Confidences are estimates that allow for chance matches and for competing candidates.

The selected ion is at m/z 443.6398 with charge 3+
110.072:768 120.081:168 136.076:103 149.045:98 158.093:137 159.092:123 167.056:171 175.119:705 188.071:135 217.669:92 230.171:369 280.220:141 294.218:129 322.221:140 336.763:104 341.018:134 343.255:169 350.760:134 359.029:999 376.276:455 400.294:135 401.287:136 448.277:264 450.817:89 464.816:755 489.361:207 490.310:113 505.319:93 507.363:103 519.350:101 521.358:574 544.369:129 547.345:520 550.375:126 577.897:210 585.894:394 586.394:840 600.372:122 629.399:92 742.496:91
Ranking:
1. (tmt)-K(tmt)LVEILR (0.45)
2. (tmt)-K(tmt)LVELLR (0.45)
3. (tmt)-K(tmt)LVELIR (0.10)
Ion assignments (top candidate):
110.072 768 ?
120.081 168 ?
136.076 103 ?
149.045 98 ?
158.093 137 y1-NH3
159.092 123 ?
167.056 171 ?
175.119 705 y1
188.071 135 ?
217.669 92 ?
230.171 369 whole tag
280.220 141 ?
294.218 129 b1(2+)
322.221 140 ?
336.763 104 ?
341.018 134 ?
343.255 169 ?
350.760 134 b2(2+)
359.029 999 ?
376.276 455 ?
400.294 135 b3(2+)
401.287 136 y3
448.277 264 ?
450.817 89 ?
464.816 755 b4(2+)
489.361 207 ?
490.310 113 ?
505.319 93 ?
507.363 103 ?
519.350 101 ?
521.358 574 b5(2+)
544.369 129 ?
547.345 520 ?
550.375 126 ?
577.897 210 b6(2+)
585.894 394 ?
586.394 840 ?
600.372 122 ?
629.399 92 y5
742.496 91 ?

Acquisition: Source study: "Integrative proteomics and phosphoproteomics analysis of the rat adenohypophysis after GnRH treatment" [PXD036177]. Material from Rattus norvegicus was analysed. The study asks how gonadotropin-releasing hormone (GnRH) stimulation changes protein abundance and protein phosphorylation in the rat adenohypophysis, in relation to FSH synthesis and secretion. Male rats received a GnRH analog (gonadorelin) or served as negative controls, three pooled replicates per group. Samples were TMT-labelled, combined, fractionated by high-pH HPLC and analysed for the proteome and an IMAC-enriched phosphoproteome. Digestion enzyme: trypsin. Recorded with HCD fragmentation (instrument: Q Exactive HF).